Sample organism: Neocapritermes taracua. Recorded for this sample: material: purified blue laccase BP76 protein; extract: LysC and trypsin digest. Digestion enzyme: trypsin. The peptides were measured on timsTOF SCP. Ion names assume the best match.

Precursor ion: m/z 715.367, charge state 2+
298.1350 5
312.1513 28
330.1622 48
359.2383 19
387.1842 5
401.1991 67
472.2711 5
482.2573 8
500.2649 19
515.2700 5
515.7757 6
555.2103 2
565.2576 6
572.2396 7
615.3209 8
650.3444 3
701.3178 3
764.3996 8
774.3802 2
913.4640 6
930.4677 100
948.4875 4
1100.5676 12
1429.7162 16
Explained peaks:
- y3, 359.2383
- y6, 650.3444
- y7, 764.3996
- y9, 930.4677
- y10^2+, 515.2700
- y11, 1100.5676
- b3, 330.1622
- b4, 401.1991
- b5, 500.2649
- b3-18, 312.1513
- b5-18, 482.2573
- a5, 472.2711
- int PS[-18.0106]NGYA, 572.2396
- y10^2+ isotope, 515.7757
Top candidate: DTIAVPS[-18.0106]NGYAAIR
ID confidence: possible
Next best: none found
Measured neutral mass: 1428.719 Da